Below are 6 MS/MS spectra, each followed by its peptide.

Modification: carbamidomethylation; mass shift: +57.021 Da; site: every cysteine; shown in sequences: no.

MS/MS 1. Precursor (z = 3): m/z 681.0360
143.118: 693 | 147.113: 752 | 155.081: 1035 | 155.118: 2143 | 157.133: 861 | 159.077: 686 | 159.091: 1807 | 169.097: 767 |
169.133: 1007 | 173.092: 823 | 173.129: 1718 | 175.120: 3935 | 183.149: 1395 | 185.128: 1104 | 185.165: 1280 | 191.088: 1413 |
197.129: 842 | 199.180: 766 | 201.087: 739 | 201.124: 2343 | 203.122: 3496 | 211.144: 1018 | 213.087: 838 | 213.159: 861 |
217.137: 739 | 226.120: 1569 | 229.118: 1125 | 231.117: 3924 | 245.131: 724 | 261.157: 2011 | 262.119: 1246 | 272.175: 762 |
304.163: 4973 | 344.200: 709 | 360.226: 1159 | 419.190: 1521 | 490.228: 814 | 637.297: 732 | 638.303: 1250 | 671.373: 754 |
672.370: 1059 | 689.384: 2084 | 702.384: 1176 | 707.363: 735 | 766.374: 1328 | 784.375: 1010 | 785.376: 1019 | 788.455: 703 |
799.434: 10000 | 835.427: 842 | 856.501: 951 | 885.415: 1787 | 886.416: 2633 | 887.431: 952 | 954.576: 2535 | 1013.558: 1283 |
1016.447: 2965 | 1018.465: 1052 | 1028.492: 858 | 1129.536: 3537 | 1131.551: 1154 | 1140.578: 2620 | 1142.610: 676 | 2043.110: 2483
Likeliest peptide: GGFIVISHDVDLVETVVNK
Conf.: 90%
Close rivals: none in contention
Precursor neutral mass: 2040.086 Da
Peak identities:
143.118: 693 "?" | 147.113: 752 "y1" | 155.081: 1035 "?" | 155.118: 2143 "?" | 157.133: 861 "?" | 159.077: 686 "?" | 159.091: 1807 "?" | 169.097: 767 "?" |
169.133: 1007 "?" | 173.092: 823 "?" | 173.129: 1718 "?" | 175.120: 3935 "?" | 183.149: 1395 "?" | 185.128: 1104 "?" | 185.165: 1280 "?" | 191.088: 1413 "?" |
197.129: 842 "?" | 199.180: 766 "?" | 201.087: 739 "?" | 201.124: 2343 "?" | 203.122: 3496 "?" | 211.144: 1018 "?" | 213.087: 838 "?" | 213.159: 861 "?" |
217.137: 739 "?" | 226.120: 1569 "?" | 229.118: 1125 "?" | 231.117: 3924 "?" | 245.131: 724 "?" | 261.157: 2011 "y2" | 262.119: 1246 "b3" | 272.175: 762 "?" |
304.163: 4973 "?" | 344.200: 709 "?" | 360.226: 1159 "y3" | 419.190: 1521 "?" | 490.228: 814 "?" | 637.297: 732 "?" | 638.303: 1250 "?" | 671.373: 754 "y6-H2O" |
672.370: 1059 "?" | 689.384: 2084 "y6" | 702.384: 1176 "?" | 707.363: 735 "?" | 766.374: 1328 "?" | 784.375: 1010 "?" | 785.376: 1019 "?" | 788.455: 703 "y7" |
799.434: 10000 "?" | 835.427: 842 "?" | 856.501: 951 "?" | 885.415: 1787 "?" | 886.416: 2633 "?" | 887.431: 952 "?" | 954.576: 2535 "?" | 1013.558: 1283 "?" |
1016.447: 2965 "?" | 1018.465: 1052 "?" | 1028.492: 858 "?" | 1129.536: 3537 "?" | 1131.551: 1154 "?" | 1140.578: 2620 "b11" | 1142.610: 676 "?" | 2043.110: 2483 "?"

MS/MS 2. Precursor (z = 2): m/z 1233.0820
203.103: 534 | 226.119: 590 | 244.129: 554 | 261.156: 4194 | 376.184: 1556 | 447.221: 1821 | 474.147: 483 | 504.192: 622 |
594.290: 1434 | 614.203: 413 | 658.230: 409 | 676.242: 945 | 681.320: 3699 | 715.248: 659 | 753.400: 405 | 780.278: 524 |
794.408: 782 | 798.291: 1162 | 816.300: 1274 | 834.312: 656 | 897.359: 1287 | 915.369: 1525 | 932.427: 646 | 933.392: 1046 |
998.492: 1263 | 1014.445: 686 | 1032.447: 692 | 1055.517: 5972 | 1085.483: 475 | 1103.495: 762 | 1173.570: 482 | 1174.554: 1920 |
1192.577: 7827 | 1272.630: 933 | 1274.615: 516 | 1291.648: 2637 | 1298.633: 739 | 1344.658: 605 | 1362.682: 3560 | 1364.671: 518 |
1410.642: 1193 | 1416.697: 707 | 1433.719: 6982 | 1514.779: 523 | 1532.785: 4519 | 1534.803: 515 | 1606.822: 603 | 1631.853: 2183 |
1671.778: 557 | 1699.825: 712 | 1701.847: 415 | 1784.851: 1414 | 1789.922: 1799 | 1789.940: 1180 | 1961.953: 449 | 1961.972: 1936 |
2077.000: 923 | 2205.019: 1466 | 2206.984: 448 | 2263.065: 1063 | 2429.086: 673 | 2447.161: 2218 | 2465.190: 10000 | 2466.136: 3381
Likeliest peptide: TTGEDGDGTVVAAVHGGFISFADNK
Conf.: 99%
Close rivals: none in contention
Precursor neutral mass: 2464.149 Da
Peak identities:
203.103: 534 "b2" | 226.119: 590 "?" | 244.129: 554 "y2-NH3" | 261.156: 4194 "y2" | 376.184: 1556 "y3" | 447.221: 1821 "y4" | 474.147: 483 "?" | 504.192: 622 "b5" |
594.290: 1434 "y5" | 614.203: 413 "?" | 658.230: 409 "b7-H2O" | 676.242: 945 "b7" | 681.320: 3699 "y6" | 715.248: 659 "b8-H2O" | 753.400: 405 "?" | 780.278: 524 "?" |
794.408: 782 "y7" | 798.291: 1162 "?" | 816.300: 1274 "b9-H2O" | 834.312: 656 "b9" | 897.359: 1287 "?" | 915.369: 1525 "b10-H2O" | 932.427: 646 "?" | 933.392: 1046 "b10" |
998.492: 1263 "y9" | 1014.445: 686 "b11-H2O" | 1032.447: 692 "b11" | 1055.517: 5972 "y10" | 1085.483: 475 "b12-H2O" | 1103.495: 762 "b12" | 1173.570: 482 "?" | 1174.554: 1920 "y11-H2O" |
1192.577: 7827 "y11" | 1272.630: 933 "?" | 1274.615: 516 "y12-NH3" | 1291.648: 2637 "y12" | 1298.633: 739 "?" | 1344.658: 605 "y13-H2O" | 1362.682: 3560 "y13" | 1364.671: 518 "?" |
1410.642: 1193 "b15" | 1416.697: 707 "y14-NH3" | 1433.719: 6982 "y14" | 1514.779: 523 "y15-H2O" | 1532.785: 4519 "y15" | 1534.803: 515 "?" | 1606.822: 603 "?" | 1631.853: 2183 "y16" |
1671.778: 557 "b18" | 1699.825: 712 "?" | 1701.847: 415 "?" | 1784.851: 1414 "b19" | 1789.922: 1799 "y18" | 1789.940: 1180 "?" | 1961.953: 449 "?" | 1961.972: 1936 "y20" |
2077.000: 923 "y21" | 2205.019: 1466 "b23" | 2206.984: 448 "?" | 2263.065: 1063 "y23" | 2429.086: 673 "?" | 2447.161: 2218 "?" | 2465.190: 10000 "?" | 2466.136: 3381 "?"

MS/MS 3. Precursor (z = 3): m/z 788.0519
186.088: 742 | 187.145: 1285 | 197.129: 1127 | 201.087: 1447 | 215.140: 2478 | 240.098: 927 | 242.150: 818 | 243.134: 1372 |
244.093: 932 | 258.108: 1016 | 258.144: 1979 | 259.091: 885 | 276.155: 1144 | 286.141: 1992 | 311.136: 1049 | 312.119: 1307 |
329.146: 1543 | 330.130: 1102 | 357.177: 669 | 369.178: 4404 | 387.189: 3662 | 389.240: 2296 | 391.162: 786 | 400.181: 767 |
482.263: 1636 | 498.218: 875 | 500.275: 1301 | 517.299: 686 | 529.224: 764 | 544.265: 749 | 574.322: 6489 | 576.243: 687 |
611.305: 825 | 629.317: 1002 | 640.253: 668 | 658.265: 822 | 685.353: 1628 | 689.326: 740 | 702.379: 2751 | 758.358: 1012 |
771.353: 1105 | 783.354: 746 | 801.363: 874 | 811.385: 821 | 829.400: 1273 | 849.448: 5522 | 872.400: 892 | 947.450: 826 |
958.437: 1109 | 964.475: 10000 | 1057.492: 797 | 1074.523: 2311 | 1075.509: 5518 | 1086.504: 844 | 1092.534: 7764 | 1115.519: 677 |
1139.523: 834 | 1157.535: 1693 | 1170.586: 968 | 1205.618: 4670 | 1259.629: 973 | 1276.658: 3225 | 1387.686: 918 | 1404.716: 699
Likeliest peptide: GDITLEEAEQALQDFQGQLEK
Conf.: 99%
Close rivals: none in contention
Precursor neutral mass: 2361.134 Da
Peak identities:
186.088: 742 "internal-QG" | 187.145: 1285 "internal-IT-CO" | 197.129: 1127 "internal-IT-H2O" | 201.087: 1447 "internal-EA" | 215.140: 2478 "internal-IT" | 240.098: 927 "internal-EQ-H2O" | 242.150: 818 "internal-LQ" | 243.134: 1372 "internal-LE" |
244.093: 932 "internal-QD" | 258.108: 1016 "internal-EQ" | 258.144: 1979 "a3" | 259.091: 885 "internal-EE" | 276.155: 1144 "y2" | 286.141: 1992 "b3" | 311.136: 1049 "internal-AEQ-H2O" | 312.119: 1307 "internal-EEA-H2O" |
329.146: 1543 "internal-AEQ" | 330.130: 1102 "internal-EEA" | 357.177: 669 "internal-LQD" | 369.178: 4404 "b4-H2O" | 387.189: 3662 "b4" | 389.240: 2296 "y3" | 391.162: 786 "internal-QDF" | 400.181: 767 "internal-AEQA" |
482.263: 1636 "b5-H2O" | 498.218: 875 "?" | 500.275: 1301 "b5" | 517.299: 686 "y4" | 529.224: 764 "?" | 544.265: 749 "?" | 574.322: 6489 "y5" | 576.243: 687 "?" |
611.305: 825 "b6-H2O" | 629.317: 1002 "b6" | 640.253: 668 "?" | 658.265: 822 "?" | 685.353: 1628 "y6-NH3" | 689.326: 740 "?" | 702.379: 2751 "y6" | 758.358: 1012 "b7" |
771.353: 1105 "?" | 783.354: 746 "?" | 801.363: 874 "?" | 811.385: 821 "b8-H2O" | 829.400: 1273 "b8" | 849.448: 5522 "y7" | 872.400: 892 "?" | 947.450: 826 "y8-NH3" |
958.437: 1109 "b9" | 964.475: 10000 "y8" | 1057.492: 797 "?" | 1074.523: 2311 "y9-H2O" | 1075.509: 5518 "y9-NH3" | 1086.504: 844 "b10" | 1092.534: 7764 "y9" | 1115.519: 677 "?" |
1139.523: 834 "b11-H2O" | 1157.535: 1693 "b11" | 1170.586: 968 "?" | 1205.618: 4670 "y10" | 1259.629: 973 "y11-NH3" | 1276.658: 3225 "y11" | 1387.686: 918 "y12-NH3" | 1404.716: 699 "y12"

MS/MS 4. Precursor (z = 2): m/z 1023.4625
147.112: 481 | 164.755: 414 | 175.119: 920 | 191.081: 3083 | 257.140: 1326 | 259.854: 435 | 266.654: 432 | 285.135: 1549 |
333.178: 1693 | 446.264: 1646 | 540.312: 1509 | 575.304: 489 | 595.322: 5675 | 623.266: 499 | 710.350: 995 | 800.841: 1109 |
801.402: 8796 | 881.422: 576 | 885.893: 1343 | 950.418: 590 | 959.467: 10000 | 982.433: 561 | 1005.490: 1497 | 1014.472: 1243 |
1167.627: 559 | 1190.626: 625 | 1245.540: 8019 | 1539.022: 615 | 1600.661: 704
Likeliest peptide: HFTCERPTTDPEELGEK
Conf.: 90%
Close rivals: none in contention
Precursor neutral mass: 2044.910 Da
Peak identities:
147.112: 481 "y1" | 164.755: 414 "?" | 175.119: 920 "?" | 191.081: 3083 "?" | 257.140: 1326 "a2" | 259.854: 435 "?" | 266.654: 432 "?" | 285.135: 1549 "b2" |
333.178: 1693 "y3" | 446.264: 1646 "y4" | 540.312: 1509 "?" | 575.304: 489 "y5" | 595.322: 5675 "?" | 623.266: 499 "b10++" | 710.350: 995 "?" | 800.841: 1109 "b13++" |
801.402: 8796 "y7" | 881.422: 576 "?" | 885.893: 1343 "b15++" | 950.418: 590 "b16++" | 959.467: 10000 "?" | 982.433: 561 "?" | 1005.490: 1497 "?" | 1014.472: 1243 "precursor-H2O++" |
1167.627: 559 "?" | 1190.626: 625 "?" | 1245.540: 8019 "b10" | 1539.022: 615 "?" | 1600.661: 704 "b13"

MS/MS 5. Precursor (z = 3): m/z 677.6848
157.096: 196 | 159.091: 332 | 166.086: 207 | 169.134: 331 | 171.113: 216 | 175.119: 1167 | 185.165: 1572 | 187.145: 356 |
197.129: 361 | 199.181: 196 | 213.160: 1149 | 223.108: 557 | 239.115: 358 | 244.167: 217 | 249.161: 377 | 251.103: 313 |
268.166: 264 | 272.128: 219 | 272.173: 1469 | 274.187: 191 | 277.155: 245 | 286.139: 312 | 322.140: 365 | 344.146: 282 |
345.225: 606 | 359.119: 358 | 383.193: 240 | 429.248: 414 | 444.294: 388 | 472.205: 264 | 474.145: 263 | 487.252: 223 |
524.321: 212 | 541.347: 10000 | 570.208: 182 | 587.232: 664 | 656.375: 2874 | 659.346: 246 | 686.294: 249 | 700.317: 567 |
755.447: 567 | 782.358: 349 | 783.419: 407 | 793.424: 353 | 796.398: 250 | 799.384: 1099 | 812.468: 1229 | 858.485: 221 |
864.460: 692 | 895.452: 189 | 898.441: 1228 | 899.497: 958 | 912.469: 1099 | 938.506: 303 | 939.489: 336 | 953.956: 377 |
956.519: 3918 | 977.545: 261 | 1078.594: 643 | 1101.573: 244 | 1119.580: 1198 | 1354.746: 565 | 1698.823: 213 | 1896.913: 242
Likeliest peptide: VLLDDENLYGSGVDPVAVR
Conf.: 99%
Close rivals: none in contention
Precursor neutral mass: 2030.033 Da
Peak identities:
157.096: 196 "internal-GV" | 159.091: 332 "?" | 166.086: 207 "?" | 169.134: 331 "internal-PV-CO" | 171.113: 216 "internal-VA" | 175.119: 1167 "y1" | 185.165: 1572 "a2" | 187.145: 356 "?" |
197.129: 361 "internal-PV" | 199.181: 196 "?" | 213.160: 1149 "b2" | 223.108: 557 "?" | 239.115: 358 "?" | 244.167: 217 "?" | 249.161: 377 "internal-LY-CO" | 251.103: 313 "?" |
268.166: 264 "internal-PVA" | 272.128: 219 "?" | 272.173: 1469 "?" | 274.187: 191 "y2" | 277.155: 245 "internal-LY" | 286.139: 312 "?" | 322.140: 365 "?" | 344.146: 282 "internal-LDD" |
345.225: 606 "y3" | 359.119: 358 "internal-DEN" | 383.193: 240 "internal-DPVA" | 429.248: 414 "?" | 444.294: 388 "y4" | 472.205: 264 "internal-DENL" | 474.145: 263 "internal-DDEN" | 487.252: 223 "?" |
524.321: 212 "y5-NH3" | 541.347: 10000 "y5" | 570.208: 182 "?" | 587.232: 664 "?" | 656.375: 2874 "y6" | 659.346: 246 "?" | 686.294: 249 "?" | 700.317: 567 "?" |
755.447: 567 "y7" | 782.358: 349 "b7-NH3" | 783.419: 407 "?" | 793.424: 353 "?" | 796.398: 250 "?" | 799.384: 1099 "b7" | 812.468: 1229 "y8" | 858.485: 221 "?" |
864.460: 692 "?" | 895.452: 189 "?" | 898.441: 1228 "?" | 899.497: 958 "y9" | 912.469: 1099 "b8" | 938.506: 303 "y10-H2O" | 939.489: 336 "y10-NH3" | 953.956: 377 "?" |
956.519: 3918 "y10" | 977.545: 261 "?" | 1078.594: 643 "?" | 1101.573: 244 "y11-H2O" | 1119.580: 1198 "y11" | 1354.746: 565 "?" | 1698.823: 213 "?" | 1896.913: 242 "?"

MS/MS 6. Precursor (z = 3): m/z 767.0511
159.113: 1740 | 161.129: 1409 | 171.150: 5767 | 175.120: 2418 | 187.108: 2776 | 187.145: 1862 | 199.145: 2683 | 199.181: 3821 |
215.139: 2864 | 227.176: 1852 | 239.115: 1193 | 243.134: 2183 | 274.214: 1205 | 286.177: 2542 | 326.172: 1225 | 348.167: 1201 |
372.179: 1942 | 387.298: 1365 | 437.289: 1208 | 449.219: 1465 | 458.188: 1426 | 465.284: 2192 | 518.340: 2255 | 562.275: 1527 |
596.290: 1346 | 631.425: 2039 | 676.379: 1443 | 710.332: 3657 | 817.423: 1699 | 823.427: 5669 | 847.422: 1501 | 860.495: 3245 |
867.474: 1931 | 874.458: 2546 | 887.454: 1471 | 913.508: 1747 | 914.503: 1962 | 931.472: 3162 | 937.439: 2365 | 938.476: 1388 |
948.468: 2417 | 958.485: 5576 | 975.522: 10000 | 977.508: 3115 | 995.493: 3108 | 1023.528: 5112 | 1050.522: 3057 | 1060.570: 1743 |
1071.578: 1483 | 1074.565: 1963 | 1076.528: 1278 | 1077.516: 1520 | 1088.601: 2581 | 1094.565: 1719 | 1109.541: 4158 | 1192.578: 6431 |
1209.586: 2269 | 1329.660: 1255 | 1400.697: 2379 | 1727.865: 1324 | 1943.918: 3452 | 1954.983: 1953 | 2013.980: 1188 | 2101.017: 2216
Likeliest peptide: SVVVAGDEAAAEEIAAHFTAQGR
Conf.: 90%
Close rivals: none in contention
Precursor neutral mass: 2298.131 Da
Peak identities:
159.113: 1740 "a2" | 161.129: 1409 "?" | 171.150: 5767 "?" | 175.120: 2418 "y1" | 187.108: 2776 "b2" | 187.145: 1862 "?" | 199.145: 2683 "?" | 199.181: 3821 "?" |
215.139: 2864 "?" | 227.176: 1852 "?" | 239.115: 1193 "?" | 243.134: 2183 "?" | 274.214: 1205 "?" | 286.177: 2542 "b3" | 326.172: 1225 "?" | 348.167: 1201 "?" |
372.179: 1942 "?" | 387.298: 1365 "?" | 437.289: 1208 "?" | 449.219: 1465 "?" | 458.188: 1426 "?" | 465.284: 2192 "?" | 518.340: 2255 "?" | 562.275: 1527 "?" |
596.290: 1346 "?" | 631.425: 2039 "?" | 676.379: 1443 "?" | 710.332: 3657 "?" | 817.423: 1699 "?" | 823.427: 5669 "?" | 847.422: 1501 "?" | 860.495: 3245 "?" |
867.474: 1931 "?" | 874.458: 2546 "?" | 887.454: 1471 "y8" | 913.508: 1747 "?" | 914.503: 1962 "?" | 931.472: 3162 "?" | 937.439: 2365 "?" | 938.476: 1388 "?" |
948.468: 2417 "?" | 958.485: 5576 "y9" | 975.522: 10000 "?" | 977.508: 3115 "?" | 995.493: 3108 "?" | 1023.528: 5112 "?" | 1050.522: 3057 "?" | 1060.570: 1743 "?" |
1071.578: 1483 "y10" | 1074.565: 1963 "?" | 1076.528: 1278 "?" | 1077.516: 1520 "?" | 1088.601: 2581 "?" | 1094.565: 1719 "?" | 1109.541: 4158 "?" | 1192.578: 6431 "?" |
1209.586: 2269 "?" | 1329.660: 1255 "y12" | 1400.697: 2379 "y13" | 1727.865: 1324 "?" | 1943.918: 3452 "?" | 1954.983: 1953 "?" | 2013.980: 1188 "y20" | 2101.017: 2216 "?"

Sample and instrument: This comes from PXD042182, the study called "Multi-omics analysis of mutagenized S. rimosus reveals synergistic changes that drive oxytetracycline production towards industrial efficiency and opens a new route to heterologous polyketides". Sample source (organism): Streptomyces rimosus subsp. rimosus. Cleavage enzyme: trypsin. The experiment used Q Exactive HF as its mass spectrometer. Note that fragments of known charge are reported as if singly charged.